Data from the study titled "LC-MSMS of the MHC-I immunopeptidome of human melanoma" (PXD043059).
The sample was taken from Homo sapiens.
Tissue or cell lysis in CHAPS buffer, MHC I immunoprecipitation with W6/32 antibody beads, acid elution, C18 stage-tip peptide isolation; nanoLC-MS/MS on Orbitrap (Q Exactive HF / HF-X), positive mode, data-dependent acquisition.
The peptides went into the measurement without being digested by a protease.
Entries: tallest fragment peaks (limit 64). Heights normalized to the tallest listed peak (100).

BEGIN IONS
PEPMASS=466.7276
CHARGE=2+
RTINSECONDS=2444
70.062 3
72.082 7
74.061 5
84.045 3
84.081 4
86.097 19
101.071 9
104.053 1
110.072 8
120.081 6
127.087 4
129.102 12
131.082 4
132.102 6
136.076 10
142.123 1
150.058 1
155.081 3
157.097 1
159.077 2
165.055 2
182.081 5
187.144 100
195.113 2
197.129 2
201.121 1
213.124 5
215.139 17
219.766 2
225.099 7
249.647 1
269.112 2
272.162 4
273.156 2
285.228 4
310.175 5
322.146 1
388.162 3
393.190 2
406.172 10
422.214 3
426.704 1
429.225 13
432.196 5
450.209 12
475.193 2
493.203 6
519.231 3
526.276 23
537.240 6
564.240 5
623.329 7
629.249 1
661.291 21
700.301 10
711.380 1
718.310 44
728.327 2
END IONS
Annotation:
  182.081 y1
  269.112 y2
  406.172 y3
  493.203 y4
  564.240 y5
  661.291 y6
  718.310 y7
  215.139 b2
  272.162 b3
  388.162 y3-H2O
  475.193 y4-H2O
  322.146 y6-H2O²⁺
  700.301 y7-H2O
  197.129 b2-H2O
  74.061 a1
  187.144 a2
  127.087 internal GP-CO
  131.082 internal AS-CO
  155.081 internal GP
  159.077 internal AS
  225.099 internal SH
  393.190 internal PASH
  86.097 imm L/I
  110.072 imm H
  136.076 imm Y
Leading candidate: TLGPASHSY - 99%
Mods: none | Molecular formula: C41H61N11O14 | Bond coverage: 7 of 8 | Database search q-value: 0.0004 | Protein: Kinesin-like protein KIF3C (KIF3C, O14782) | Protein positions: 341-349 | Protein's organism: Homo sapiens | Measured neutral mass: 931.441 Da